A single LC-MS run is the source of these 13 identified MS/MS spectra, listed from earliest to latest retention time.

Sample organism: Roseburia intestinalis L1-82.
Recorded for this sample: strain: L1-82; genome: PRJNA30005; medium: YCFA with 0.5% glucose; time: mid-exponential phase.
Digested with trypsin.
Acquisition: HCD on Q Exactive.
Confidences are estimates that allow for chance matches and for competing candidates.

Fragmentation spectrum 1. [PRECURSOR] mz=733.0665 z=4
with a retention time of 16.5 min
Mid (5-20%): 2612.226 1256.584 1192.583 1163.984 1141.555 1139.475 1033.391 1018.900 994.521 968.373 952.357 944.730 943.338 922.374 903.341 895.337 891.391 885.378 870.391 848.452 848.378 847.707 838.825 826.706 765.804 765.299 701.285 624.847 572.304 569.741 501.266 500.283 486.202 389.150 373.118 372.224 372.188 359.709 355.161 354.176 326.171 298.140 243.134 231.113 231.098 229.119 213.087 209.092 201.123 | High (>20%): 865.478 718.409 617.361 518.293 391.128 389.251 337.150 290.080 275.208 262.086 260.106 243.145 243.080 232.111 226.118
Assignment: VC[Carbamidomethyl]ETLENHYHDM[Oxidation]QDM[Oxidation]EFTVENKK, 0.99
Molecular formula: C122H185N33O45S3; Precursor error: +0.2 ppm; Species: Roseburia intestinalis
Fragment ions: 201.123 is int. TV, 213.087 is int. ET-H2O, 229.119 is int. VE, 231.098 is int. ET, 232.111 is a2, 243.134 is int. LE, 243.145 is int. NK, 260.106 is b2, 262.086 is int. C[Carbamidomethyl]E-CO, 275.208 is y2, 290.080 is int. C[Carbamidomethyl]E, 354.176 is int. ENK-H2O, 359.709 is y6(2+), 372.188 is int. ENK, 372.224 is y3-NH3, 373.118 is int. C[Carbamidomethyl]ET-H2O, 389.150 is b3, 389.251 is y3, 391.128 is int. C[Carbamidomethyl]ET, 500.283 is y4-H2O, 501.266 is y4-NH3, 518.293 is y4, 617.361 is y5, 718.409 is y6, 847.707 is y20(3+), 848.452 is y7-NH3, 865.478 is y7, 968.373 is b15(2+), 994.521 is y8, 1141.555 is y9, 1163.984 is y18(2+), 1192.583 is y10-CH4SO, 1256.584 is y10

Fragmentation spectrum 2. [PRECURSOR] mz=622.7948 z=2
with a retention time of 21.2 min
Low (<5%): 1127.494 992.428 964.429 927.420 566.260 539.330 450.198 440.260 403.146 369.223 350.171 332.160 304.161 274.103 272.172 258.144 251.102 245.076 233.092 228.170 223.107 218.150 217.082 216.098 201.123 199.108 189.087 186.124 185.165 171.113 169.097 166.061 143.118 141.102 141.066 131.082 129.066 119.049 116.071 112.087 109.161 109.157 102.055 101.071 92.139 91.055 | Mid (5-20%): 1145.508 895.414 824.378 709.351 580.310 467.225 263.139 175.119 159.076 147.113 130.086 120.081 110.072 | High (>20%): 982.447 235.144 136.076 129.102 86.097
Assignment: VYSADEIYER, 0.99
Molecular formula: C55H81N13O20; Precursor error: +2.4 ppm; Species: Roseburia intestinalis
Fragment ions: 86.097 is imm(L/I), 102.055 is imm(E), 112.087 is imm(R-NH3), 131.082 is int. SA-CO, 136.076 is imm(Y), 141.066 is int. SA-H2O, 159.076 is int. SA, 175.119 is y1, 217.082 is int. DE-CO, 223.107 is int. YS-CO, 233.092 is int. YS-H2O, 235.144 is a2, 245.076 is int. DE, 251.102 is int. YS, 263.139 is b2, 274.103 is int. SAD, 304.161 is y2, 332.160 is b3-H2O, 350.171 is b3, 403.146 is int. SADE, 450.198 is y3-NH3, 467.225 is y3, 580.310 is y4, 709.351 is y5, 824.378 is y6, 895.414 is y7, 964.429 is y8-H2O, 982.447 is y8, 1127.494 is y9-H2O, 1145.508 is y9

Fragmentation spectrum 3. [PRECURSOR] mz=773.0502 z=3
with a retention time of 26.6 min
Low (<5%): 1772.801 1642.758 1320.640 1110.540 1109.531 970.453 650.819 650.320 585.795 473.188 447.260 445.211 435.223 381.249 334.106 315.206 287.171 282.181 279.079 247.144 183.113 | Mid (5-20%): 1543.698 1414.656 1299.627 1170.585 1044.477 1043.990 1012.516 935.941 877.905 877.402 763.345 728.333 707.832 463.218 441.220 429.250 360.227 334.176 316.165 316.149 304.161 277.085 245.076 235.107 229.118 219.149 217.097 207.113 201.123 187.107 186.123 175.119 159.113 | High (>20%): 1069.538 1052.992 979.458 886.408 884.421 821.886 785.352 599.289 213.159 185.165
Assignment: LVFSVEVEDETGKVGEGTHER, 0.99
Molecular formula: C99H157N27O37; Precursor error: +2.3 ppm; Species: Roseburia intestinalis
Fragment ions: 159.113 is int. SV-CO, 175.119 is y1, 185.165 is a2, 186.123 is int. GK, 187.107 is int. SV, 201.123 is int. VE-CO, 207.113 is int. FS-CO, 213.159 is b2, 217.097 is int. FS-H2O, 219.149 is int. VF-CO, 229.118 is int. VE, 235.107 is int. FS, 245.076 is int. ED, 247.144 is int. VF, 287.171 is int. TGK, 304.161 is y2, 316.149 is int. SVE, 316.165 is int. VFS-H2O, 334.176 is int. VFS, 360.227 is b3, 429.250 is b4-H2O, 441.220 is y3, 447.260 is b4, 463.218 is int. FSVE, 473.188 is int. EVED, 585.795 is y11(2+), 599.289 is y5, 650.320 is y12(2+), 650.819 is y12(2+) iso1, 707.832 is y13(2+), 728.333 is y6, 763.345 is y14-H2O(2+), 785.352 is y7, 821.886 is y15(2+), 877.402 is y16-H2O(2+), 877.905 is y16-H2O(2+) iso1, 884.421 is y8, 886.408 is y16(2+), 935.941 is y17(2+), 970.453 is y18-H2O(2+), 979.458 is y18(2+), 1012.516 is y9, 1043.990 is y19-H2O(2+), 1044.477 is y19-NH3(2+), 1052.992 is y19(2+), 1069.538 is y10, 1170.585 is y11, 1299.627 is y12, 1414.656 is y13, 1543.698 is y14, 1642.758 is y15

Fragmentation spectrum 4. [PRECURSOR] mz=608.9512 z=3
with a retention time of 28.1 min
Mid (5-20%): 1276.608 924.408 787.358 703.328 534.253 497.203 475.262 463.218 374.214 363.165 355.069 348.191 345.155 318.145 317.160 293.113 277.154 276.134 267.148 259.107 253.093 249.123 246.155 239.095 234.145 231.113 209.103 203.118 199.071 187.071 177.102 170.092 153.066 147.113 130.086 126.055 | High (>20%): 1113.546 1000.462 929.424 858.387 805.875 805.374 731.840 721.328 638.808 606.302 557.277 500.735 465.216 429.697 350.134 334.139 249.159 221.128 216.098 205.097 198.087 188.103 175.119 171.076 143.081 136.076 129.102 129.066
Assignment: NTFGEYLAAHDMTQAR, 0.99
Molecular formula: C78H117N23O26S; Precursor error: +3.1 ppm; Species: Roseburia intestinalis
Fragment ions: 136.076 is imm(Y), 143.081 is int. AA, 175.119 is y1, 177.102 is int. FG-CO, 187.071 is int. GE, 188.103 is a2, 198.087 is b2-H2O, 199.071 is b2-NH3, 205.097 is int. FG, 209.103 is int. AH, 216.098 is b2, 221.128 is int. TF-CO, 231.113 is int. TF-H2O, 246.155 is y2, 249.123 is int. TF, 249.159 is int. YL-CO, 253.093 is int. HD, 277.154 is int. YL, 293.113 is int. EY, 334.139 is int. FGE, 345.155 is b3-H2O, 348.191 is int. YLA, 350.134 is int. GEY, 363.165 is b3, 374.214 is y3, 429.697 is y7(2+), 463.218 is int. GEYL, 465.216 is y8(2+), 475.262 is y4, 497.203 is int. FGEY, 500.735 is y9(2+), 557.277 is y10(2+), 606.302 is y5, 638.808 is y11(2+), 703.328 is y12(2+), 721.328 is y6, 731.840 is y13(2+), 805.374 is y14(2+), 805.875 is y14(2+) iso1, 858.387 is y7, 929.424 is y8, 1000.462 is y9, 1113.546 is y10, 1276.608 is y11

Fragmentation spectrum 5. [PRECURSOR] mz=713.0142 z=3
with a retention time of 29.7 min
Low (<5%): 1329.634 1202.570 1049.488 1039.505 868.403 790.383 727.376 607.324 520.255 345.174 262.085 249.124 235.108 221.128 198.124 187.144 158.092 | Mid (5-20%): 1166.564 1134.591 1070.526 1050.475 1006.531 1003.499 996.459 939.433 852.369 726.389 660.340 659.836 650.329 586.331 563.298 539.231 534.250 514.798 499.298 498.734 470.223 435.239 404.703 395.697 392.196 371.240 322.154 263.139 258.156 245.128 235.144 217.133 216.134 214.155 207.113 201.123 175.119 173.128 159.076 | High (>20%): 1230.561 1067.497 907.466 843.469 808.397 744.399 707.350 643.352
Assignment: KSPFFM[Oxidation]NAGAYVTGSQLM[Oxidation]R, 0.99
Molecular formula: C94H145N25O28S2; Precursor error: +3.5 ppm
Fragment ions: 158.092 is y1-NH3, 159.076 is int. TG, 173.128 is int. VT-CO, 175.119 is y1, 198.124 is b2-H2O, 201.123 is int. VT, 207.113 is int. AY-CO, 216.134 is b2, 217.133 is int. PF-CO, 235.108 is int. AY, 235.144 is int. YV-CO, 245.128 is int. PF, 258.156 is y2-CH4SO, 262.085 is int. M[Oxidation]N, 263.139 is int. YV, 322.154 is y2, 345.174 is y6-H2O(2+), 371.240 is y3-CH4SO, 392.196 is int. PFF, 395.697 is y7-H2O(2+), 404.703 is y7(2+), 435.239 is y3, 470.223 is b8(2+), 498.734 is b9(2+), 499.298 is y4-CH4SO, 534.250 is b10(2+), 539.231 is int. PFFM[Oxidation], 563.298 is y4, 586.331 is y5-CH4SO, 607.324 is b5, 643.352 is y6-CH4SO, 650.329 is y5, 707.350 is y6, 744.399 is y7-CH4SO, 790.383 is y7-H2O, 808.397 is y7, 843.469 is y8-CH4SO, 868.403 is b7, 907.466 is y8, 939.433 is b8, 996.459 is b9, 1003.499 is b10-CH4SO, 1006.531 is y9-CH4SO, 1039.505 is a10, 1049.488 is b10-H2O, 1050.475 is b10-NH3, 1067.497 is b10, 1070.526 is y9, 1134.591 is y11-CH4SO, 1166.564 is b11-CH4SO, 1202.570 is a11, 1230.561 is b11, 1329.634 is b12

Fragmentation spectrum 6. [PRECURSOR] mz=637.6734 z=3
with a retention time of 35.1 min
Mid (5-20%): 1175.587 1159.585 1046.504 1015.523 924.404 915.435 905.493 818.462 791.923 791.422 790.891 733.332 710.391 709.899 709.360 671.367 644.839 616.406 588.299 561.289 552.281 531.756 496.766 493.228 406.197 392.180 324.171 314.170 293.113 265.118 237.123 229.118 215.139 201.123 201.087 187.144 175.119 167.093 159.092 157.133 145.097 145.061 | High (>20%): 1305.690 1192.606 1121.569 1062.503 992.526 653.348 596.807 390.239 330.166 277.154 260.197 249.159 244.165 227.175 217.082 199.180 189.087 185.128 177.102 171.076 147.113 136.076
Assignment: TDIYILAESSSDKVEIK, 0.99
Molecular formula: C84H139N19O31; Precursor error: +5.2 ppm; Species: Roseburia intestinalis
Fragment ions: 136.076 is imm(Y), 147.113 is y1, 157.133 is int. LA-CO, 185.128 is int. LA, 189.087 is a2, 199.180 is int. IL-CO, 201.087 is int. AE, 201.123 is int. DI-CO, 217.082 is b2, 227.175 is int. IL, 229.118 is int. DI, 249.159 is int. IY-CO, 260.197 is y2, 277.154 is int. IY, 314.170 is int. LAE, 330.166 is b3, 390.239 is int. IYI, 392.180 is int. DIY, 493.228 is b4, 496.766 is y9(2+), 552.281 is y10-H2O(2+), 561.289 is y10(2+), 588.299 is b5-H2O, 596.807 is y11(2+), 616.406 is y5, 644.839 is y12-NH3(2+), 653.348 is y12(2+), 791.422 is y14(2+), 791.923 is y14(2+) iso1, 818.462 is y7, 905.493 is y8, 992.526 is y9, 1121.569 is y10, 1175.587 is y11-NH3, 1192.606 is y11, 1305.690 is y12

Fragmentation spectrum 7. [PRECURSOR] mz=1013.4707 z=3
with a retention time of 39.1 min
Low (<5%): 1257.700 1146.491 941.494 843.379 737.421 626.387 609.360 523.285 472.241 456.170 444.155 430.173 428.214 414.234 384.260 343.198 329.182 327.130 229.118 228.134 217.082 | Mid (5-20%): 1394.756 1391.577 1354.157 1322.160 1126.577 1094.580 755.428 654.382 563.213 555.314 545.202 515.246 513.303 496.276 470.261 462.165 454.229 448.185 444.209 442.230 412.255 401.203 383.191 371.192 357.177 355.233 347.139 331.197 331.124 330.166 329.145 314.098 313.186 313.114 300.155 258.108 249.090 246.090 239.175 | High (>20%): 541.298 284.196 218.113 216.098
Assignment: ALVAGEITADNAAEKTEDMNTTMNTDIAQ, 0.90
Molecular formula: C123H204N34O51S2; Precursor error: +1.5 ppm
Fragment ions: 216.098 is int. NT, 217.082 is int. TD, 218.113 is y2, 228.134 is int. VAG, 229.118 is int. DI, 246.090 is int. MN, 258.108 is int. AGE, 284.196 is b3, 300.155 is int. GEI, 313.114 is int. NTD-H2O, 313.186 is y3-H2O, 329.182 is int. AEK, 330.166 is int. TDI, 331.124 is int. NTD, 331.197 is y3, 347.139 is int. MNT, 355.233 is b4, 357.177 is int. VAGE, 371.192 is int. AGEI, 384.260 is a5, 401.203 is int. GEIT, 412.255 is b5, 428.214 is y4-H2O, 444.209 is int. NTDI, 448.185 is int. MNTT, 462.165 is int. DMNT, 513.303 is a6, 523.285 is b6-H2O, 541.298 is b6, 626.387 is a7, 654.382 is b7, 737.421 is b8-H2O, 755.428 is b8, 941.494 is b10, 1126.577 is b12

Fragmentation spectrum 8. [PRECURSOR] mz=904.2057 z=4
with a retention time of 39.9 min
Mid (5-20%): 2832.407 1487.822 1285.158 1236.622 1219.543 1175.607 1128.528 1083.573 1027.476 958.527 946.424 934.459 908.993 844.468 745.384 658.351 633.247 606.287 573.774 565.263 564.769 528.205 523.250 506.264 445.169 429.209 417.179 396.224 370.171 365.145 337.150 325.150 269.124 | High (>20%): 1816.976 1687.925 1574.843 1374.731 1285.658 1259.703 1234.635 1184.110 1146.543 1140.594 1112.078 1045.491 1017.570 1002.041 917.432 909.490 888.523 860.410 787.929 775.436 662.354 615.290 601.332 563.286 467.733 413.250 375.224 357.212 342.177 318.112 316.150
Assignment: VKGQSTGSDGQTTSGGYSVEISLDNKELLVGMEVK, 0.99
Molecular formula: C152H253N41O58S; Precursor error: +3.0 ppm; Species: Roseburia intestinalis
Fragment ions: 316.150 is int. SVE, 318.112 is int. GME, 357.212 is y3-H2O, 365.145 is int. SGGY, 375.224 is y3, 396.224 is b4-NH3, 413.250 is b4, 417.179 is int. VGME, 506.264 is y4, 523.250 is b11(2+), 563.286 is y5, 564.769 is b12-H2O(2+), 565.263 is b12-NH3(2+), 573.774 is b12(2+), 601.332 is b6, 615.290 is b13-H2O(2+), 658.351 is b7, 662.354 is y6, 745.384 is b8, 775.436 is y7, 787.929 is y14(2+), 844.468 is y15(2+), 860.410 is b9, 888.523 is y8, 908.993 is y16(2+), 909.490 is y16(2+) iso1, 917.432 is b10, 958.527 is y17(2+), 1002.041 is y18(2+), 1017.570 is y9, 1027.476 is b11-H2O, 1045.491 is b11, 1083.573 is y19(2+), 1112.078 is y20(2+), 1128.528 is b12-H2O, 1140.594 is y21(2+), 1146.543 is b12, 1175.607 is y22-NH3(2+), 1184.110 is y22(2+), 1234.635 is y23(2+), 1259.703 is y11, 1285.158 is y24(2+), 1285.658 is y24(2+) iso1, 1374.731 is y12, 1487.822 is y13, 1574.843 is y14, 1687.925 is y15, 1816.976 is y16

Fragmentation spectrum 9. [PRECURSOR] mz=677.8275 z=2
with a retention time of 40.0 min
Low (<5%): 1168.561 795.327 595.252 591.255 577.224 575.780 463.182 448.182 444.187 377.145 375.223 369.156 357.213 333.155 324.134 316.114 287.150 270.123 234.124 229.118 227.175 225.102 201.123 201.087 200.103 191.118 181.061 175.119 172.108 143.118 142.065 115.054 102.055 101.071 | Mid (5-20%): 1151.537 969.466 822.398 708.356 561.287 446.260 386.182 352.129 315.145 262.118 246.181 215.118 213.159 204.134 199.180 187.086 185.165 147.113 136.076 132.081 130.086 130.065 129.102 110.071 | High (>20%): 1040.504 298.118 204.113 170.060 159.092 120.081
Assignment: WQAFNFDAEVK, 0.99
Molecular formula: C64H87N15O18; Precursor error: +3.8 ppm; Species: Roseburia intestinalis
Fragment ions: 101.071 is imm(Q), 102.055 is imm(E), 120.081 is imm(F), 129.102 is y1-H2O, 130.086 is y1-NH3, 147.113 is y1, 159.092 is imm(W), 172.108 is int. QA-CO, 200.103 is int. QA, 201.087 is int. AE, 201.123 is int. EV-CO, 229.118 is int. EV, 234.124 is int. FN-CO, 246.181 is y2, 262.118 is int. FN, 287.150 is a2, 298.118 is b2-NH3, 315.145 is b2, 316.114 is int. DAE, 333.155 is int. AFN, 357.213 is y3-H2O, 369.156 is b3-NH3, 375.223 is y3, 377.145 is int. NFD, 386.182 is b3, 446.260 is y4, 448.182 is int. NFDA, 463.182 is int. FDAE, 561.287 is y5, 575.780 is y10-H2O(2+), 708.356 is y6, 822.398 is y7, 969.466 is y8, 1040.504 is y9, 1151.537 is y10-NH3, 1168.561 is y10

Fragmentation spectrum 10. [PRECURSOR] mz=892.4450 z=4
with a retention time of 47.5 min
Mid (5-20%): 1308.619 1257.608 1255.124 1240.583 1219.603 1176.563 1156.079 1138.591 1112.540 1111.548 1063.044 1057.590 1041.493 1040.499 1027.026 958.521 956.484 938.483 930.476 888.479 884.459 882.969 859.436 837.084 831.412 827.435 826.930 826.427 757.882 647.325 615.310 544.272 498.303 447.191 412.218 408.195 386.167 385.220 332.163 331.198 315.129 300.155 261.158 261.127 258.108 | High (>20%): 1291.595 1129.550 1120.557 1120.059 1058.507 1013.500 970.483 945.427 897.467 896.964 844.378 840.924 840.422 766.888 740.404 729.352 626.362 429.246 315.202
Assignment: RVELQNSGEYDKIFIM[Oxidation]IADAQALTDNADNPAK, 0.99
Molecular formula: C153H244N42O54S; Precursor error: +4.2 ppm
Fragment ions: 258.108 is int. ADA, 261.127 is int. IM[Oxidation], 261.158 is int. IF, 300.155 is int. IAD, 315.129 is int. DAQ, 315.202 is y3, 332.163 is int. M[Oxidation]IA, 385.220 is b3, 386.167 is int. ADAQ, 408.195 is int. FIM[Oxidation], 412.218 is y4-NH3, 429.246 is y4, 447.191 is int. M[Oxidation]IAD, 498.303 is b4, 544.272 is y5, 615.310 is y6, 626.362 is b5, 647.325 is b16(3+), 729.352 is y7, 740.404 is b6, 757.882 is b13-H2O(2+), 766.888 is b13(2+), 827.435 is b7, 831.412 is b14-H2O(2+), 837.084 is b22(3+), 840.422 is b14(2+), 840.924 is b14(2+) iso1, 844.378 is y8, 884.459 is b8, 896.964 is b15(2+), 897.467 is b15(2+) iso1, 945.427 is y9, 970.483 is b16(2+), 1013.500 is b9, 1027.026 is b17(2+), 1040.499 is y10-H2O, 1041.493 is y10-NH3, 1058.507 is y10, 1111.548 is y11-H2O, 1120.059 is b19(2+), 1120.557 is b19(2+) iso1, 1129.550 is y11, 1138.591 is y21(2+), 1176.563 is b10, 1219.603 is b21(2+), 1240.583 is y12-NH3, 1255.124 is b22(2+), 1257.608 is y12, 1291.595 is b11

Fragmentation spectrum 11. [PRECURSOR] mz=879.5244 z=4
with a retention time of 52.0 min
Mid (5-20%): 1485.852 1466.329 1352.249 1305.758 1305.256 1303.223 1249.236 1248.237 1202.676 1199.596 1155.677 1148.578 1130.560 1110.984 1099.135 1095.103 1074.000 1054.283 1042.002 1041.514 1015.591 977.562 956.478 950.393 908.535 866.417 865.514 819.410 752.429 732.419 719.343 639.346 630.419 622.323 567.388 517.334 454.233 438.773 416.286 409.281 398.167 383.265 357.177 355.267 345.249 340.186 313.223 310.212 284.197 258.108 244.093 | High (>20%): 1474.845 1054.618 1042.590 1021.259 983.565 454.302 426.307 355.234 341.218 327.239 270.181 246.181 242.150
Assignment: AIGLVIPELNGKLIGSAQRVPTPTGSTTILTAVVK, 0.90
Molecular formula: C158H276N42O47; Precursor error: +5.3 ppm; Species: Roseburia intestinalis
Fragment ions: 242.150 is b3, 246.181 is y2, 270.181 is int. GLV, 284.197 is int. IGL, 310.212 is int. VIP, 327.239 is y3-H2O, 340.186 is int. IPE, 345.249 is y3, 355.234 is b4, 355.267 is int. KLI, 357.177 is int. ELN, 383.265 is int. IGLV, 416.286 is y4, 426.307 is a5, 454.233 is int. PELN, 454.302 is b5, 517.334 is y5, 567.388 is b6, 630.419 is y6, 639.346 is int. PELNGK, 983.565 is y29(3+), 1021.259 is y30(3+), 1042.590 is y21(2+), 1054.283 is y31(3+), 1054.618 is y31(3+) iso1, 1099.135 is y22(2+), 1110.984 is y33(3+), 1155.677 is y23(2+), 1248.237 is y25(2+), 1305.256 is y26(2+), 1305.758 is y26(2+) iso1, 1466.329 is y29-NH3(2+), 1474.845 is y29(2+), 1485.852 is y15

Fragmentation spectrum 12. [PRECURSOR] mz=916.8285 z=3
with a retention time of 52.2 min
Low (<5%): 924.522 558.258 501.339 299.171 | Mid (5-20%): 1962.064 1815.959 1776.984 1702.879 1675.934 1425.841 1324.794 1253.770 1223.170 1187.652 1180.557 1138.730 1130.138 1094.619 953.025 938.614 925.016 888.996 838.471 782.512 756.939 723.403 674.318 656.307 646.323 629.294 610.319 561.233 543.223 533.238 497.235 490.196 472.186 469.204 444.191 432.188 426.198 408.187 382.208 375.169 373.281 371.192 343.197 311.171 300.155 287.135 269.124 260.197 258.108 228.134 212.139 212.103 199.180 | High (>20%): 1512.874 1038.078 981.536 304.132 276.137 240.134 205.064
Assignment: M[Oxidation]GVADALLGGATYSTADTVRPALQLIK, 0.99
Molecular formula: C120H202N32O39S; Precursor error: +4.0 ppm; Species: Roseburia intestinalis
Fragment ions: 205.064 is b2, 228.134 is int. GVA, 240.134 is b3-CH4SO, 258.108 is int. ADA, 260.197 is y2, 276.137 is a3, 287.135 is int. GGAT, 299.171 is int. LGGA, 300.155 is int. DAL, 304.132 is b3, 311.171 is b4-CH4SO, 371.192 is int. ADAL, 373.281 is y3, 375.169 is b4, 426.198 is b5-CH4SO, 472.186 is b5-H2O, 490.196 is b5, 497.235 is b6-CH4SO, 501.339 is y4, 533.238 is a6, 543.223 is b6-H2O, 561.233 is b6, 610.319 is b7-CH4SO, 646.323 is a7, 656.307 is b7-H2O, 674.318 is b7, 723.403 is b8-CH4SO, 756.939 is y14(2+), 782.512 is y7, 838.471 is y15(2+), 888.996 is y16(2+), 924.522 is y17(2+), 925.016 is y17(2+) iso1, 938.614 is y8, 953.025 is y18(2+), 981.536 is y19(2+), 1038.078 is y20(2+), 1094.619 is y21(2+), 1130.138 is y22(2+), 1138.730 is y10, 1187.652 is y23(2+), 1223.170 is y24(2+), 1324.794 is y12, 1425.841 is y13, 1512.874 is y14, 1675.934 is y15, 1776.984 is y16, 1962.064 is y19

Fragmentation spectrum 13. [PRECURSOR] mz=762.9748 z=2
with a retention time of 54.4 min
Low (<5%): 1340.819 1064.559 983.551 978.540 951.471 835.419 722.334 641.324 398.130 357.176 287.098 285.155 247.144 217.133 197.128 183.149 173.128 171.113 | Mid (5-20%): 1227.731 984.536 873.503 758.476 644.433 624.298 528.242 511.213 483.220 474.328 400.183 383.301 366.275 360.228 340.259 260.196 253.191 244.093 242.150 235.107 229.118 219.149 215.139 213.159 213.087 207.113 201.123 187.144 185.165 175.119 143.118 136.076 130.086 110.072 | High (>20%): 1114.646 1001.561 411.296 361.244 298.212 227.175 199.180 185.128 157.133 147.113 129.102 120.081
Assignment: ALLLLQDNGIITLK, 0.99
Molecular formula: C70H125N17O20; Precursor error: +4.2 ppm; Species: Roseburia intestinalis
Fragment ions: 129.102 is y1-H2O, 130.086 is y1-NH3, 143.118 is int. GI-CO, 147.113 is y1, 157.133 is a2, 171.113 is int. GI, 185.128 is b2, 187.144 is int. IT-CO, 197.128 is int. IT-H2O, 199.180 is int. LL-CO, 215.139 is int. IT, 227.175 is int. LL, 242.150 is int. LQ, 244.093 is int. QD, 260.196 is y2, 285.155 is int. NGI, 287.098 is int. DNG, 298.212 is b3, 340.259 is int. LLL, 357.176 is int. LQD, 361.244 is y3, 383.301 is a4, 400.183 is int. DNGI, 411.296 is b4, 474.328 is y4, 644.433 is y6, 758.476 is y7, 873.503 is y8, 983.551 is y9-H2O, 984.536 is y9-NH3, 1001.561 is y9, 1114.646 is y10, 1227.731 is y11, 1340.819 is y12